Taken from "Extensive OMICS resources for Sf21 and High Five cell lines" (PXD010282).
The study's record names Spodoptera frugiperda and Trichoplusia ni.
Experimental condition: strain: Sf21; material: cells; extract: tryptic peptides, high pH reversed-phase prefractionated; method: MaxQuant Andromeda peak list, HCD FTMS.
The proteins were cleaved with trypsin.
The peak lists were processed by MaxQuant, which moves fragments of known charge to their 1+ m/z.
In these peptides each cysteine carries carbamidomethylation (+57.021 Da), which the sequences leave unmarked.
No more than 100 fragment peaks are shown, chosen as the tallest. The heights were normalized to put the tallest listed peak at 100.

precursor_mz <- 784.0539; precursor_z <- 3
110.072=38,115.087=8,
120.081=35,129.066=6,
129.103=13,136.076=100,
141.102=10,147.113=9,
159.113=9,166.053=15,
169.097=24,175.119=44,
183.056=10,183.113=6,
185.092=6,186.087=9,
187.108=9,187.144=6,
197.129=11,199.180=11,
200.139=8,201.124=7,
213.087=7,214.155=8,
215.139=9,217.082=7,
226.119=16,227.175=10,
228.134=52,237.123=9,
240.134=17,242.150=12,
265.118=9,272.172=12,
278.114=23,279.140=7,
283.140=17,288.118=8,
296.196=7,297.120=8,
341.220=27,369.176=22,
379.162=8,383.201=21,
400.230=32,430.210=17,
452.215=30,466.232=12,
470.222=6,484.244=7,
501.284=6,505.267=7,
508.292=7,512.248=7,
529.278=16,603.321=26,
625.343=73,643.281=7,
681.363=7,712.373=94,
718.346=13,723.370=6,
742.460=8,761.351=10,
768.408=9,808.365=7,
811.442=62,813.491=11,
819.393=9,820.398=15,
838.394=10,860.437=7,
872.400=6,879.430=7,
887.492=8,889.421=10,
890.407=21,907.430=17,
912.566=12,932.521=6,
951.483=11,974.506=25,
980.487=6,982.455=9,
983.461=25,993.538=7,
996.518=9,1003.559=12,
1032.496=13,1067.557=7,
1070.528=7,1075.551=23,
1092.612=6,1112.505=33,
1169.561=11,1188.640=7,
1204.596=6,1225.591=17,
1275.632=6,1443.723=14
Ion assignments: F immonium 120.081 | Y immonium 136.076 | int. PA-CO 141.102 | int. VS-CO 159.113 | int. PA 169.097 | y1 175.119 | int. SP 185.092 | int. GQ 186.087 | int. VS 187.108 | int. VP 197.129 | int. PQ 226.119 | int. TY-CO 237.123 | int. PAA 240.134 | int. TY 265.118 | b2 278.114 | int. PGQ 283.140 | int. PAAE 369.176 | b3 379.162 | y3-NH3 383.201 | y3 400.230 | int. PGQF 430.210 | int. PAAET 470.222 | y9-H2O++ 529.278 | y5 625.343 | b6-H2O 643.281 | y6 712.373 | b7 808.365 | y7 811.442 | a8 879.430 | b8-H2O 889.421 | b8-NH3 890.407 | b8 907.430 | y8 974.506 | y9 1075.551 | y10 1204.596 | y11 1275.632 | y13 1443.723
Peptide call: YNTPGQFVPAAETYVSPQPQR
Chance of being right: 0.99
PTMs: none
Error: +0.4 ppm
Taxon: Spodoptera frugiperda
Neutral mass: 2349.140 Da
Stretches of unproven order: Y1-N2, P4-F7, P9-A10, P17-Q18, P19-Q20